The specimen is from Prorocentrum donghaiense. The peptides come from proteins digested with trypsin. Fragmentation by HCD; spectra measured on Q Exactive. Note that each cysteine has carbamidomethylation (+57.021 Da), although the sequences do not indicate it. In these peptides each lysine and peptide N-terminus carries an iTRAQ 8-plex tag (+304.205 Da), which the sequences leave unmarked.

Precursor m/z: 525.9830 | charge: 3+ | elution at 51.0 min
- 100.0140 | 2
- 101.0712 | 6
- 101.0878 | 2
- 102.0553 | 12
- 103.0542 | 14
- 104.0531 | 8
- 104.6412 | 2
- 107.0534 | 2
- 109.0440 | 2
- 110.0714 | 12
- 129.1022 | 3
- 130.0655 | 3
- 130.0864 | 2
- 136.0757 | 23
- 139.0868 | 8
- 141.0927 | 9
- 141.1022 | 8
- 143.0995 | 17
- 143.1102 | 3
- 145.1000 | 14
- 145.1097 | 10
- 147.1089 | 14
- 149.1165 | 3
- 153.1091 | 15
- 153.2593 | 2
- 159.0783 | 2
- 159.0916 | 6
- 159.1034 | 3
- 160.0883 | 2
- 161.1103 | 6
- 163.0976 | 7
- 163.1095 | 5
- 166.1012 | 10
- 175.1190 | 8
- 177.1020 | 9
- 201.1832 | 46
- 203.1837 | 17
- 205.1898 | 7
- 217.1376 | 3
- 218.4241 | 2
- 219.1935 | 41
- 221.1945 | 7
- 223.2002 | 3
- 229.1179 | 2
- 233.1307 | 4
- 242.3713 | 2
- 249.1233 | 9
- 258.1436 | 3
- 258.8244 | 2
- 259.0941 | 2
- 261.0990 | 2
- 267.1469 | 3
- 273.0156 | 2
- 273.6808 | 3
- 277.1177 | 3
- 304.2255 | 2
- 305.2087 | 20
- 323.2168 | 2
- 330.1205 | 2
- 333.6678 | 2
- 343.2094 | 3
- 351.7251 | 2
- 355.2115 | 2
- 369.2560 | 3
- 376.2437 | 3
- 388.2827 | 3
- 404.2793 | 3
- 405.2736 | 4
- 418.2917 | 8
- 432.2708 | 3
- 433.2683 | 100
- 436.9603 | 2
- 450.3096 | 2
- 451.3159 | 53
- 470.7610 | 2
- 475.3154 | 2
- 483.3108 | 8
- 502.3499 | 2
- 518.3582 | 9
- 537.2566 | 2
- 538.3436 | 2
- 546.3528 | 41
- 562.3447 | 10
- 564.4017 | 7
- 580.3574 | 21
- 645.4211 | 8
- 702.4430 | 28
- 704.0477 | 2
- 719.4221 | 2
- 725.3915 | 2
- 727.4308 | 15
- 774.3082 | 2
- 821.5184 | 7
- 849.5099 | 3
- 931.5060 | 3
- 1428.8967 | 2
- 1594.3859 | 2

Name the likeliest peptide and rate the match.
QIVGFFEK (prob. 99%)

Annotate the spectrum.
b1 = 433.27, y1 = 451.32, b2 = 546.35, b4 = 702.44, y2 = 580.36, whole tag = 305.21, y3 = 727.43, imm(E) = 102.06, y2-H2O = 562.34, a2 = 518.36, b3 = 645.42, a5 = 821.52, imm(Q) = 101.07, a1 = 405.27, b5 = 849.51, y5 = 931.51, y3-H2O^2 = 355.21

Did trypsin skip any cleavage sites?
Zero.

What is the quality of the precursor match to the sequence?
Referenced to the computed m/z of 525.9833, the error is -0.6 ppm.

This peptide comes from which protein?
Phosphoglycerate dehydrogenase (PCOR1329_LOCUS42855, A0ABN9TVY6, Prorocentrum cordatum), residues 301 to 308 (shared; other genes: 1).

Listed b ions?
b1, b2, b3, b4 and b5.